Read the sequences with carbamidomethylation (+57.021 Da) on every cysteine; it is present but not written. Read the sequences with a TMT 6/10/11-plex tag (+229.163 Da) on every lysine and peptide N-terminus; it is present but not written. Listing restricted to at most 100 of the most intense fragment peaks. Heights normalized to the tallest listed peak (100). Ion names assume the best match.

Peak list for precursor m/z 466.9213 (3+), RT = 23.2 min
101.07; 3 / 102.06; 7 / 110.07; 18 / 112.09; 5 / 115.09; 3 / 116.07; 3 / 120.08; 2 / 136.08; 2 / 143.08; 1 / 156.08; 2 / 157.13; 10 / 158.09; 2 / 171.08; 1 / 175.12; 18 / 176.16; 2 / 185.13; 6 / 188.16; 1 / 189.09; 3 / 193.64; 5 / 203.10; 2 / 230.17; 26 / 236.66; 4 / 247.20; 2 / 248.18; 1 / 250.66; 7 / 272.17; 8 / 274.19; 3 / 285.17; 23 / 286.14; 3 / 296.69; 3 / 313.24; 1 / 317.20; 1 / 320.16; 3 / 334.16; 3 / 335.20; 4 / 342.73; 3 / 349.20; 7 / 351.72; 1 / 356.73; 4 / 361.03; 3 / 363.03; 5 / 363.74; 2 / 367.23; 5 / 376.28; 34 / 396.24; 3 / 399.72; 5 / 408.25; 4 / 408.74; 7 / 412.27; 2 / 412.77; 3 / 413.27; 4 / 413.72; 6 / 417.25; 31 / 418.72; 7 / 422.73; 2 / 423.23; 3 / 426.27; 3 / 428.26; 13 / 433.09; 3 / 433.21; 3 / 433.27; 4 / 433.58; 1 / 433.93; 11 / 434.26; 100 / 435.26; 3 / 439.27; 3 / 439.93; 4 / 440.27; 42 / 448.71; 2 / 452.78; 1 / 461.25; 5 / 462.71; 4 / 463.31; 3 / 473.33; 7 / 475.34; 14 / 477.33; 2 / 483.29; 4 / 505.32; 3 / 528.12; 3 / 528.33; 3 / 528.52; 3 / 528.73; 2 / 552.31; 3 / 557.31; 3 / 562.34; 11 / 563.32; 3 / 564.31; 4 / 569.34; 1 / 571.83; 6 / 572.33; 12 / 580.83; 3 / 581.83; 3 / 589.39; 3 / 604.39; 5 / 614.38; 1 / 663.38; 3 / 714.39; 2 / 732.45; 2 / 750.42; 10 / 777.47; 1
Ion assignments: y1 (376.28); y2 (475.34); y3 (604.39); y4 (732.45); b1++ (193.64); b2++ (250.66); b3++ (334.16); b5++ (462.71); b2-NH3 (483.29); b3-H3PO4 (569.34); b3-H3PO4++ (285.17); b4-H3PO4++ (349.20); b5-H3PO4++ (413.72); precursor-H3PO4+++ (434.26); precursor-NH3+++ (461.25); immonium Q (101.07); immonium E (102.06); immonium R-NH3 (112.09); intact tag (230.17)
Peptide call: RNS[+79.9663]QEVK (prob. 99%)
Chemical formula: C50[13C]8H102N15[15N]2O20P | Monoisotopic mass: 1397.7434 Da | Precursor error: -0.9 ppm | Backbone bonds with an ion: 6 of 6 | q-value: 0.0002 | Protein match: Apolipoprotein B receptor (Apobr, Q8VBT6) | Species: Mus musculus | Residues the ladder does not order: none

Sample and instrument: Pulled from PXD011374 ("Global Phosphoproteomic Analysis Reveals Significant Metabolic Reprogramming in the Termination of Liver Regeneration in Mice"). Source organism: Mus musculus. Liver lysed in 8 M urea, reduced, alkylated and trypsin-digested. Peptides TMT-labelled and pooled, fractionated by high-pH reverse-phase HPLC into 12 fractions, IMAC phosphopeptide enrichment, then LC-MS/MS on a Q Exactive Plus. Sample details: material: liver; extract: phosphopeptides (IMAC enrichment). Digested with trypsin. The measurements used Q Exactive Plus as the mass spectrometer and HCD for fragmentation.